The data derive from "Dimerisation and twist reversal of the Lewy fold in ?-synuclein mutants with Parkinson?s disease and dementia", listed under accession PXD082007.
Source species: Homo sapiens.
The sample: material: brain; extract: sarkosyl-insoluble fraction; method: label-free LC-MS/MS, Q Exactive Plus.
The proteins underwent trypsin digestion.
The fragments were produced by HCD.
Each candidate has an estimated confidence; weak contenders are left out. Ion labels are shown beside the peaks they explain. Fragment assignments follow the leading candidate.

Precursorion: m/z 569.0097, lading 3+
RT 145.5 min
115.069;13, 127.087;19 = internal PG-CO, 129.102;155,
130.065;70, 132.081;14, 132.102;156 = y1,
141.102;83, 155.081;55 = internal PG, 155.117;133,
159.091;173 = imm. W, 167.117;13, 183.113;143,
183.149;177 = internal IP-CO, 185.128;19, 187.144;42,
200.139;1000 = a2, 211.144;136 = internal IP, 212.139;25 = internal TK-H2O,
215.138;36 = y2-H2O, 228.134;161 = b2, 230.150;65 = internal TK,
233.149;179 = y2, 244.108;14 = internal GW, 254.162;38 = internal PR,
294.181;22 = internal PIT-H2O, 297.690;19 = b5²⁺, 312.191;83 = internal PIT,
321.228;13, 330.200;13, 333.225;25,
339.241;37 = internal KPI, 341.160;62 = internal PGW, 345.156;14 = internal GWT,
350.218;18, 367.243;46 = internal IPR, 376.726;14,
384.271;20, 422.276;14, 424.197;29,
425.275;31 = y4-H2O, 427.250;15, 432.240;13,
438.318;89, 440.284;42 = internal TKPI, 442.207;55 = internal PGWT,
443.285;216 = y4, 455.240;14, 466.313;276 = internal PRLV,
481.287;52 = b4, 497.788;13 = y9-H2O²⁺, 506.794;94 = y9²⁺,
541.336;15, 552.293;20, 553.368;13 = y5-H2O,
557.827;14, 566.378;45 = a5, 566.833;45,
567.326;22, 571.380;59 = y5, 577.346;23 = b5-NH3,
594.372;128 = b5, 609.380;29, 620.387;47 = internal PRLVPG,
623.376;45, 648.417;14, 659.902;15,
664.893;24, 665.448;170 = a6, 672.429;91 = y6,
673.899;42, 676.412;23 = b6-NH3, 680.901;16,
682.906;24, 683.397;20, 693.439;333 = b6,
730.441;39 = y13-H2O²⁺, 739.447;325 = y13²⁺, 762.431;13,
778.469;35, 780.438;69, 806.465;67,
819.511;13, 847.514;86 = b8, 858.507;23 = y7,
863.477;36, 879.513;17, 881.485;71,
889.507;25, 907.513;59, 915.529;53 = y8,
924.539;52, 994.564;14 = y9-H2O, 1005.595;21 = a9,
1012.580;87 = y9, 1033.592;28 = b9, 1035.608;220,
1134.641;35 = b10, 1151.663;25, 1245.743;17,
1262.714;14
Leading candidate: NIPRLVPGWTKPITI (0.99)
Mods: none
Theoretical neutral mass: 1704.0087 Da
Mass error: -0.8 ppm
Intensity explained: 71%
Backbone bonds with an ion: 11 of 14
Protein match: Isocitrate dehydrogenase [NADP], mitochondrial (IDH2, P48735)
Cleavage: one end was not made by the enzyme